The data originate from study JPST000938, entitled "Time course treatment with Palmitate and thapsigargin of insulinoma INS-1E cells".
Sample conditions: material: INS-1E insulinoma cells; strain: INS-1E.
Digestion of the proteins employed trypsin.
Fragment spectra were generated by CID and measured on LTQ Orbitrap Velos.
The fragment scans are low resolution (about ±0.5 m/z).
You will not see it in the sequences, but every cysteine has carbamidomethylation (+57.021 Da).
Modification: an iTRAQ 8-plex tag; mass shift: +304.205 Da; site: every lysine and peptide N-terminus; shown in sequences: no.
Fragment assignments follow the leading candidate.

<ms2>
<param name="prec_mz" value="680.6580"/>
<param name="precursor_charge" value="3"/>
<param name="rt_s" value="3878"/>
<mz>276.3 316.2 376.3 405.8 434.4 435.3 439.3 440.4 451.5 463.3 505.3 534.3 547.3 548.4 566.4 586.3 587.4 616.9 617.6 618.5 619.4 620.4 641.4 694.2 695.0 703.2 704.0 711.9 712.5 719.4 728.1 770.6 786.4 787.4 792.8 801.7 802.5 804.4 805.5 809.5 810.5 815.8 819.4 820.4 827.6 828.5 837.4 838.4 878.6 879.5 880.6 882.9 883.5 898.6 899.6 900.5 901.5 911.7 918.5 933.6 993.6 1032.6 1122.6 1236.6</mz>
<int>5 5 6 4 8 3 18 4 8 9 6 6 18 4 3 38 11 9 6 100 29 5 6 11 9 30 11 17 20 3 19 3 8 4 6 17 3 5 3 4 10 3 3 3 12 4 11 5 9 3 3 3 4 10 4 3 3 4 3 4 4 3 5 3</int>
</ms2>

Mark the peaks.
y2 +TR: 276.3
y3 +Y: 439.3
y4 +F: 586.3
y5 +W(diox): 804.4
y6 +N: 918.5
y10^2+: 711.9
b1 +E: 434.4
b2 +L: 547.3
b3 +A: 618.5
b5 +PY: 878.6
b6 +D: 993.6
b7 +E: 1122.6
b8 +N: 1236.6
b9^2+ +W(diox): 728.1
b10^2+ +F: 801.7
b12^2+ +YT: 933.6
y5-H2O: 786.4
b1 isotope: 435.3
y3 isotope: 440.4
b2 isotope: 548.4
y4 isotope: 587.4
b3 isotope: 619.4
y5 isotope: 805.5
b5 isotope: 879.5

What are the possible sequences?
ELAPYDENW(diox)FYTR - 0.90

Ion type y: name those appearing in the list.
y2, y3, y4, y5, y6 and y10.

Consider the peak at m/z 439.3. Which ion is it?
The signal at m/z 439.3 is annotated y3: the last 3 residues (YTR), charge 1+.

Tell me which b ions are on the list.
b1, b2, b3, b5, b6, b7, b8, b9, b10 and b12.

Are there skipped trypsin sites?
It has none.